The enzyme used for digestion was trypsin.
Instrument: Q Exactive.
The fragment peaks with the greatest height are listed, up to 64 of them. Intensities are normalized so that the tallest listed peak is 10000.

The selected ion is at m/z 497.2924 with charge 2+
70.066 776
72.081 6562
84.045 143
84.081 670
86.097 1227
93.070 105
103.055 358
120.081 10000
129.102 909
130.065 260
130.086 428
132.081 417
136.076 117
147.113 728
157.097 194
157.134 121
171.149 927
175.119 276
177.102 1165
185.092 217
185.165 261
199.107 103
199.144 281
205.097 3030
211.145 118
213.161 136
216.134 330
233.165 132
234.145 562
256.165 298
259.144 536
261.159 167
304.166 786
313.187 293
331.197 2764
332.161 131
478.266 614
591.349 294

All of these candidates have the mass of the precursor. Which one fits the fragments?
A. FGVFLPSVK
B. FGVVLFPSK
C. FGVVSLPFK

Answer B: FGVVLFPSK.

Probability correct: 90%
Lower-ranked matches: FGVVIFPSK [5%]
Ions assigned (top candidate):
  147.11 y1
  234.15 y2
  331.20 y3
  478.27 y4
  591.35 y5
  205.10 b2
  304.17 b3
  129.10 y1-H2O
  130.09 y1-NH3
  216.13 y2-H2O
  313.19 y3-H2O
  177.10 a2
  157.10 int. GV
  171.15 int. VV-CO
  185.09 int. PS
  185.17 int. VL-CO
  199.14 int. VV
  213.16 int. VL
  233.17 int. LF-CO
  256.17 int. GVV
  261.16 int. LF
  332.16 int. FPS
  70.07 imm P
  72.08 imm V
  84.08 imm K-NH3
  86.10 imm L/I
  120.08 imm F